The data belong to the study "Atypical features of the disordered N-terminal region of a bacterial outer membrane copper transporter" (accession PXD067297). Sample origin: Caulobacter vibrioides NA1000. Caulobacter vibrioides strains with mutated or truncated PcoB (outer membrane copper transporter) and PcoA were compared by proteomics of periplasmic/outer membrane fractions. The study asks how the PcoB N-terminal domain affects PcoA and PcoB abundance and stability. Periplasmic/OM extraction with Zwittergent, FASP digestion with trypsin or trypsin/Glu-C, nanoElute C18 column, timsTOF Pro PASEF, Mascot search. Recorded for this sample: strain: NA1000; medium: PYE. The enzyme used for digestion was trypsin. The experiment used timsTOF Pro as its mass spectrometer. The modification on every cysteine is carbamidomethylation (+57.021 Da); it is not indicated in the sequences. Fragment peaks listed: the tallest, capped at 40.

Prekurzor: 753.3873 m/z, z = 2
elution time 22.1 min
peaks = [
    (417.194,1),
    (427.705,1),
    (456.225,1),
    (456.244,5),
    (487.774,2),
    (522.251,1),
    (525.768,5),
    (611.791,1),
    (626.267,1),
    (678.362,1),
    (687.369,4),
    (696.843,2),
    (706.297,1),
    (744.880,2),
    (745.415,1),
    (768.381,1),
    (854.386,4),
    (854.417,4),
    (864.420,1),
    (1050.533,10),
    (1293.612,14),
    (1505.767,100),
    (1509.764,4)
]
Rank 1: LVAGDPVSGHRPSVD
Match confidence: probable
Also possible: none in contention
Monoisotopic mass: 1504.7634 Da
Mass error: -2.2 ppm
Intensity explained: 87%
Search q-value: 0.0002
Protein's organism: Caulobacter vibrioides
Specificity: one end was not made by the enzyme
Order not shown by the fragments: G4-D5, P6-V7, S8-R11, P12-D15
Assigned peaks: 417.194 y4 | 854.417 y8 | 427.705 y8(2+) | 1050.533 y10 | 525.768 y10(2+) | 611.791 y12(2+) | 1293.612 y13 | 696.843 y14(2+) | 456.244 b5 | 678.362 b14-17(2+) | 744.880 precursor-17(2+) | 1505.767 precursor